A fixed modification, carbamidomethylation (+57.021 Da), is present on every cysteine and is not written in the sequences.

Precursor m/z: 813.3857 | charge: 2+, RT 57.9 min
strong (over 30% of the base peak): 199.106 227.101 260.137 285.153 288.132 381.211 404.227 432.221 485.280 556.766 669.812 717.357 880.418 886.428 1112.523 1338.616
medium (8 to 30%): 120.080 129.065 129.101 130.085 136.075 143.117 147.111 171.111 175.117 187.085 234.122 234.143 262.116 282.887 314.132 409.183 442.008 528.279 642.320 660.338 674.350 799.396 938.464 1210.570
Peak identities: 175.117 [y1], 485.280 [y4], 799.396 [y7], 886.428 [y8], 1112.523 [y10], 556.766 [y10^2+], 1338.616 [y12], 669.812 [y12^2+], 288.132 [b2], 260.137 [a2], 314.132 [internal PES]
Assignment: TWPEPESNAEPVNR, probable, 90%
Mods: none; Error: +5.3 ppm; Protein match: Ubiquitin-like protein 7 (UBL7, A0A671VJN4); Position in protein: 98-111; Neutral mass: 1624.757 Da; Residues the ladder does not order: T1-W2, P3-E4, P5-E6, N8-E10, P11-N13

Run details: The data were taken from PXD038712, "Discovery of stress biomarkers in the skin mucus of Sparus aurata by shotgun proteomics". Species: Sparus aurata. Sample conditions: material: skin mucus; treatment: hypoxia. The digest was prepared with trypsin. Instrument for these spectra: Q Exactive.